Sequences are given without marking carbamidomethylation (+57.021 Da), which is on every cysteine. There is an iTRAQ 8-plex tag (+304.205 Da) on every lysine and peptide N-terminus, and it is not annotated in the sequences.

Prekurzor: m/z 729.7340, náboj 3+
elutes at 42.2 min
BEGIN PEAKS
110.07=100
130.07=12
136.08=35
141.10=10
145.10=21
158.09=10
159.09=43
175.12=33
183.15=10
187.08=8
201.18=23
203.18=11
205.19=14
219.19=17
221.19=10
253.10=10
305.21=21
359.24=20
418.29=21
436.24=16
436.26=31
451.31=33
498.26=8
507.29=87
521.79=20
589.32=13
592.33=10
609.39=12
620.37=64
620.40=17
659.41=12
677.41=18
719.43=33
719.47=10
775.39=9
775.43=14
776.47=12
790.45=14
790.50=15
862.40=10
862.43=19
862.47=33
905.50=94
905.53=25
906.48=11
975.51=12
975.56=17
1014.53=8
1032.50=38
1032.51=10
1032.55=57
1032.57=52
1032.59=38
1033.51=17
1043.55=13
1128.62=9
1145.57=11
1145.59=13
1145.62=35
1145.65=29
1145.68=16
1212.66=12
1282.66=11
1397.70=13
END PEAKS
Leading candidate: MAIVADHLGLSWTELAR (confidence 99%)
Elemental formula: C91[13C]7H159N26[15N]O27S; Matched intensity: 51%; Bond coverage: 13 of 16; Protein's organism: Felis catus; Neutral mass: 2186.180 Da
Annotated peaks: 110.07 -> imm(H), 158.09 -> y1-NH3, 159.09 -> imm(W), 175.12 -> y1, 305.21 -> cleaved tag, 359.24 -> y3, 436.26 -> b1, 507.29 -> b2, 521.79 -> b7^2, 620.37 -> b3, 719.43 -> b4, 775.43 -> y6, 790.50 -> b5, 862.43 -> y7, 905.50 -> b6, 975.51 -> y8, 1014.53 -> y9-H2O, 1032.55 -> y9, 1128.62 -> y10-NH3, 1145.62 -> y10, 1212.66 -> b9, 1397.70 -> y12

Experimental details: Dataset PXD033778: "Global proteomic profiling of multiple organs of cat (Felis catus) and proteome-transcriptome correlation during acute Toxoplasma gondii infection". The sample material stems from Felis catus. Protease: trypsin. The instrument in this experiment was TripleTOF 5600.